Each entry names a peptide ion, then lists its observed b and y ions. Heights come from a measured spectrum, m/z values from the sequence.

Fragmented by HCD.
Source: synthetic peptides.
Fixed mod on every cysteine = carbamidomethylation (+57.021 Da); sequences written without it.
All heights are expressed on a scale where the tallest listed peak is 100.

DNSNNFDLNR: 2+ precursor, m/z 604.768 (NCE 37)
175.119	46	y1
230.077	60	b2
289.162	34	y2
317.109	11	b3
402.246	100	y3
431.152	3	b4
517.273	81	y4
545.195	1	b5
664.341	72	y5
778.384	55	y6
892.427	35	y7
979.459	55	y8
1093.502	4	y9

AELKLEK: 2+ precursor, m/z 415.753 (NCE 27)
147.113	57	y1
201.087	62	b2
315.713	26	y5²⁺
380.234	16	y6²⁺
389.239	29	y3
442.266	4	b4
517.334	29	y4
555.350	10	b5
630.419	100	y5
684.393	16	b6
759.461	22	y6

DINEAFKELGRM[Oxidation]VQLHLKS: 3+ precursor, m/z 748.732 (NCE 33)
106.050	23	y1
229.118	100	b2
234.145	90	y2
343.161	48	b3
347.229	29	y3
472.204	16	b4
543.241	16	b5
690.309	19	b6
713.895	31	y12²⁺
777.943	19	y13²⁺
851.477	42	y14²⁺
880.954	29	b15²⁺
886.996	54	y15²⁺
949.483	63	b16²⁺
951.517	56	y16²⁺
1008.538	70	y17²⁺

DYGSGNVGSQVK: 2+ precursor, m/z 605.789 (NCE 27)
147.113	8	y1
246.181	5	y2
279.098	31	b2
336.119	15	b3
374.240	2	y3
394.717	1	y8²⁺
423.151	6	b4
438.233	1	y9²⁺
461.272	6	y4
466.743	7	y10²⁺
480.173	2	b5
518.293	48	y5
548.275	5	y11²⁺
594.215	3	b6
617.362	14	y6
693.284	7	b7
731.405	10	y7
788.426	32	y8
875.458	25	y9
932.480	100	y10
1064.464	1	b11

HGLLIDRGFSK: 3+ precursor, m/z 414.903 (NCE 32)
147.113	40	y1
195.088	100	b2
234.145	21	y2
297.672	16	y5²⁺
308.172	59	b3
381.213	3	y3
403.238	15	b7²⁺
411.727	10	y7²⁺
421.256	54	b4
431.748	30	b8²⁺
438.235	8	y4
468.269	27	y8²⁺
505.283	32	b9²⁺
524.811	11	y9²⁺
534.340	9	b5
548.799	31	b10²⁺
553.322	40	y10²⁺
594.336	12	y5
649.367	11	b6
709.363	39	y6
822.447	50	y7
935.531	32	y8
1009.558	2	b9

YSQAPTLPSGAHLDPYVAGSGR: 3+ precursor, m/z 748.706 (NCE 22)
251.103	3	b2
376.194	1	y4
379.161	10	b3
403.711	1	y8²⁺
447.231	1	y5
450.198	26	b4
546.299	1	y6
547.251	1	b5
586.296	1	y11²⁺
605.796	1	b12²⁺
648.299	1	b6
650.326	1	y13²⁺
662.338	1	b13²⁺
693.842	1	y14²⁺
719.852	1	b14²⁺
742.368	22	y15²⁺
761.383	3	b7
798.910	2	y16²⁺
806.416	5	y8
849.434	2	y17²⁺
897.960	100	y18²⁺
921.442	2	y9
933.479	22	y19²⁺
934.963	3	b18²⁺
997.508	3	y20²⁺
1034.526	1	y10
1041.024	2	y21²⁺
1171.585	1	y11
1299.644	1	y13
1483.729	1	y15

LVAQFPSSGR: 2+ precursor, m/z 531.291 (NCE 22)
175.119	1	y1
213.160	69	b2
232.140	1	y2
252.132	2	y5²⁺
284.197	17	b3
319.172	2	y3
325.666	3	y6²⁺
389.696	7	y7²⁺
406.204	3	y4
412.255	20	b4
425.214	42	y8²⁺
474.749	7	y9²⁺
503.257	100	y5
559.324	24	b5
650.326	55	y6
656.377	1	b6
743.409	1	b7
778.384	19	y7
830.441	1	b8
849.421	73	y8
887.462	1	b9
948.490	2	y9